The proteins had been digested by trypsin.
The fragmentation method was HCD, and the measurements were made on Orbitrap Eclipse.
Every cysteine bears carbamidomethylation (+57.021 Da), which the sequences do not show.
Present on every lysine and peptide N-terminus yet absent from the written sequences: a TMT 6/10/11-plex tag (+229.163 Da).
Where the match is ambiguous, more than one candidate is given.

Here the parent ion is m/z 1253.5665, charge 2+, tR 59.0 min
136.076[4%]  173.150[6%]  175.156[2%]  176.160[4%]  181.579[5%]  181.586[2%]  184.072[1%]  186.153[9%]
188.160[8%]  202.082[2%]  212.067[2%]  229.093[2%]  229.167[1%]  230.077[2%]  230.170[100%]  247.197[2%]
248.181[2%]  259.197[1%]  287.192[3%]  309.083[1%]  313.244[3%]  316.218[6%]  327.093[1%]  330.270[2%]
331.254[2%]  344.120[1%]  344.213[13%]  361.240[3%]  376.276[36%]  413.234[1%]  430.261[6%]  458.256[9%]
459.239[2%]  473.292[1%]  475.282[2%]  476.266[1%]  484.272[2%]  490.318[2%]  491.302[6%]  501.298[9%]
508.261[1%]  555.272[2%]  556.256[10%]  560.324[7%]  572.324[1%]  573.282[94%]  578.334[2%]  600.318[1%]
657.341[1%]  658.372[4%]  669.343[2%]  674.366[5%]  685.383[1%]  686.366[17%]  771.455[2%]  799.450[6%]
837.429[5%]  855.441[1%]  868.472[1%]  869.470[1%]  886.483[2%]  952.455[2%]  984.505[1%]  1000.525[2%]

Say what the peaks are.
376.276 = y1 +K; 491.302 = y2 +D; 344.213 = b1 +N; 458.256 = b2 +N; 573.282 = b3 +D; 686.366 = b4 +I; 799.450 = b5 +I; 886.483 = b6 +S; 1000.525 = b7 +N; 473.292 = y2-H2O; 560.324 = y3-H3PO4; 674.366 = y4-H3PO4; 837.429 = y5-H3PO4; 952.455 = y6-H3PO4; 555.272 = b3-H2O; 556.256 = b3-NH3; 669.343 = b4-NH3; 868.472 = b6-H2O; 316.218 = a1; 430.261 = a2; 658.372 = a4; 771.455 = a5; 184.072 = int SN-H2O; 202.082 = int SN; 229.093 = int NN; 230.077 = int ND; 344.120 = int NND; 136.076 = Imm-Y; 230.170 = tag ion; 869.470 = b6-H2O 13C

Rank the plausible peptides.
NNDIISNNNNNDYNS(+79.97)DK
Confidence in the match: 99%

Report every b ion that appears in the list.
b1, b2, b3, b4, b5, b6 and b7.

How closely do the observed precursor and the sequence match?
The m/z calculates to 1253.5660, so the error is +0.4 ppm.